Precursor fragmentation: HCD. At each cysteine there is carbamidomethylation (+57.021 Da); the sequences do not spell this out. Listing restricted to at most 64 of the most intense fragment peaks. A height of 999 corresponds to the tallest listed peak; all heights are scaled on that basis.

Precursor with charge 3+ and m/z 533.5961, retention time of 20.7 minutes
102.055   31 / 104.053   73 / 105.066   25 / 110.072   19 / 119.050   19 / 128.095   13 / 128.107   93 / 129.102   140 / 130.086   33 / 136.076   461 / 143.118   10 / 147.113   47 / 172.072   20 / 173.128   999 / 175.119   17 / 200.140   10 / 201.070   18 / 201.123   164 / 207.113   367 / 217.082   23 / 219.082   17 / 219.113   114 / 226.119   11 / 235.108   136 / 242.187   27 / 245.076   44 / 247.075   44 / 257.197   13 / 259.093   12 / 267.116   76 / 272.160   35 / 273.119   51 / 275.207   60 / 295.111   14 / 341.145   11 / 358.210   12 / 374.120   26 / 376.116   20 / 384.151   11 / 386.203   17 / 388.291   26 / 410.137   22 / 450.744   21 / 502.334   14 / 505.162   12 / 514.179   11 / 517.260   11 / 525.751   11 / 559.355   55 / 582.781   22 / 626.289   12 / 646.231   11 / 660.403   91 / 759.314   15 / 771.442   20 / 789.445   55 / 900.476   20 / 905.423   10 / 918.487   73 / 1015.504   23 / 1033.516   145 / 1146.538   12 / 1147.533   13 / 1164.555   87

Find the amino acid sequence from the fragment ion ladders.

The precursor, m/z 533.5961 with charge state 3+, has neutral mass 1597.766 Da.

Take water plus a proton (19.018) as the start and read the y series from the C-terminus:
y1 147.113: +128.095 = K
y2 275.207: +128.094 = K
y3 388.291: +113.084 = L/I
y4 502.334: +114.043 = N
y5 559.355: +57.021 = G
y6 660.403: +101.048 = T
y7 789.445: +129.042 = E
y8 918.487: +129.042 = E
y9 1033.516: +115.029 = D
y10 1164.555: +131.039 = M
Difference between MH+ and the last y ion: 434.22 = an unassigned stretch

b series, N-terminal residue first, counted from a proton (1.007):
b2 201.123: +200.116 = possibly L/I + S, or T + V (order not shown)
b3 272.160: +71.037 = A

The complement of y 1164.555 lies 163.07 from b 272.160: Y

From these steps alone: (200.116 Da)AYMDEETGNLKK. I and L are not distinguished.

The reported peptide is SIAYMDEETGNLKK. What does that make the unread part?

SI accounts for the 200.116 gap (calc. 200.116).
Calculated mass 1597.766 Da; observed 1597.766 Da.

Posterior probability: 99%
Labelled peaks:
  102.055 imm(E)
  104.053 imm(M)
  129.102 y1-H2O
  130.086 y1-NH3
  136.076 imm(Y)
  147.113 y1
  172.072 internal GN
  173.128 a2
  201.123 b2
  207.113 internal AY-CO
  217.082 internal DE-CO
  219.082 internal MD-CO
  235.108 internal AY
  242.187 internal LK
  245.076 internal DE
  247.075 internal MD
  257.197 y2-H2O
  259.093 internal EE
  267.116 internal YM-CO
  272.160 b3
  273.119 internal TGN
  275.207 y2
  295.111 internal YM
  374.120 internal DEE
  376.116 internal MDE
  386.203 internal TGNL
  388.291 y3
  410.137 internal YMD
  450.744 y8-H2O²⁺
  502.334 y4
  505.162 internal MDEE
  517.260 y9²⁺
  559.355 y5
  582.781 y10²⁺
  660.403 y6
  771.442 y7-H2O
  789.445 y7
  900.476 y8-H2O
  918.487 y8
  1015.504 y9-H2O
  1033.516 y9
  1146.538 y10-H2O
  1147.533 y10-NH3
  1164.555 y10